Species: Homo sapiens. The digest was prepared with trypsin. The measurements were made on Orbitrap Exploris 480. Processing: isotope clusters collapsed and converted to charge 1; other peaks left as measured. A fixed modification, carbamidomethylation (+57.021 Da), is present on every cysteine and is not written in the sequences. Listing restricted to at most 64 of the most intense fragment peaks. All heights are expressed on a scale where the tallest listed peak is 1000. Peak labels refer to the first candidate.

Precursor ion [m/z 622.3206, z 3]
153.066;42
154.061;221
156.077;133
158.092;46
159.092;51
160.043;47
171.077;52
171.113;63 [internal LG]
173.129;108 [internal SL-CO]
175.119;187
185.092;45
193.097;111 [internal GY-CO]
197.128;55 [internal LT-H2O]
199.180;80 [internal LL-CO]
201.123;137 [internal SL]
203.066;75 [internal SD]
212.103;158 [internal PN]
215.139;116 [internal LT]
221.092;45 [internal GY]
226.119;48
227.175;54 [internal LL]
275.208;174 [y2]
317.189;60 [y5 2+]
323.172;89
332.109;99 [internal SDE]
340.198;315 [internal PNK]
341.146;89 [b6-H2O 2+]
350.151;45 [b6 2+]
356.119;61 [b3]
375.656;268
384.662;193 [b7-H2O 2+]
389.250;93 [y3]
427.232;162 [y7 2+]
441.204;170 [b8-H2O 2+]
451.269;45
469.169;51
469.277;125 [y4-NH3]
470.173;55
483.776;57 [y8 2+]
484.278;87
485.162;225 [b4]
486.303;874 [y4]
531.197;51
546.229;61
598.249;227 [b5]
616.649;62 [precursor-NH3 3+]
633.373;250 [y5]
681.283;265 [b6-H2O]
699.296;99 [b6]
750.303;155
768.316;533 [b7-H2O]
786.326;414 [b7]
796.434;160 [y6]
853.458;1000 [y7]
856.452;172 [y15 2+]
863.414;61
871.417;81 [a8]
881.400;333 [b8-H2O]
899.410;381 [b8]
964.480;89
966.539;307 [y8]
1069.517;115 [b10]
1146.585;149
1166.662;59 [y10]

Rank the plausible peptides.
H[+15.9949]SDELTSLLGYFPNKK
Probability: 90%

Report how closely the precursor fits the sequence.
Expected m/z 622.3195; deviation +1.8 ppm.

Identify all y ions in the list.
y2, y3, y4, y5, y6, y7, y8, y10 and y15.

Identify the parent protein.
DNA repair protein RAD50 (RAD50, Q92878), residues 559 to 574.

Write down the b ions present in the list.
b3, b4, b5, b6, b7, b8 and b10.